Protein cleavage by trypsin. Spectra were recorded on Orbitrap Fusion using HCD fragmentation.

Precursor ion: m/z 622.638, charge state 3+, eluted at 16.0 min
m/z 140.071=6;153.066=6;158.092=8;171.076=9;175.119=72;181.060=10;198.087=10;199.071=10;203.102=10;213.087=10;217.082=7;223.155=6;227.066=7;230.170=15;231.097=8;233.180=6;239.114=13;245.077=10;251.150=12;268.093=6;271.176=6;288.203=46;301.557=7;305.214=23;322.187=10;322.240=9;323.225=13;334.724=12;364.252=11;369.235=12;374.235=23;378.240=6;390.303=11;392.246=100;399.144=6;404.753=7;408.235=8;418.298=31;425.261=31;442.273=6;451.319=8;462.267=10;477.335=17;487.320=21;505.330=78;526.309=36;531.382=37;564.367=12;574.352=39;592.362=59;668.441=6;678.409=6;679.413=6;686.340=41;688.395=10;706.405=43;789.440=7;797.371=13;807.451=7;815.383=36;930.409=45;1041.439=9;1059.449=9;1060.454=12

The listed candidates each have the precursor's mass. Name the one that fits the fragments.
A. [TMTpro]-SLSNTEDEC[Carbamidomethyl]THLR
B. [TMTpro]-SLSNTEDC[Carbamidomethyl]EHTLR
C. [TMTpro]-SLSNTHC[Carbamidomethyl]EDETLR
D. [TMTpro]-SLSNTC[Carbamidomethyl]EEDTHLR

A, which is [TMTpro]-SLSNTEDEC[Carbamidomethyl]THLR. Per candidate, the matched b and y ions number 13 for A, 11 for B, 8 for C and 10 for D.

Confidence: confident, 99%
Annotated peaks:
| m/z | ion |
|---|---|
| 158.092 | y1-NH3 |
| 175.119 | y1 |
| 203.102 | int. TE-CO |
| 213.087 | int. TE-H2O |
| 217.082 | int. ED-CO |
| 223.155 | int. HL-CO |
| 227.066 | int. ED-H2O |
| 231.097 | int. TE |
| 239.114 | int. TH |
| 245.077 | int. ED |
| 251.150 | int. HL |
| 271.176 | y2-NH3 |
| 288.203 | y2 |
| 305.214 | intact tag |
| 364.252 | a1 |
| 392.246 | b1 |
| 399.144 | int. C[Carbamidomethyl]TH |
| 408.235 | y3-NH3 |
| 425.261 | y3 |
| 477.335 | a2 |
| 487.320 | b2-H2O |
| 505.330 | b2 |
| 526.309 | y4 |
| 564.367 | a3 |
| 574.352 | b3-H2O |
| 592.362 | b3 |
| 678.409 | a4 |
| 686.340 | y5 |
| 688.395 | b4-H2O |
| 706.405 | b4 |
| 789.440 | b5-H2O |
| 797.371 | y6-H2O |
| 807.451 | b5 |
| 815.383 | y6 |
| 930.409 | y7 |
| 1041.439 | y8-H2O |
| 1059.449 | y8 |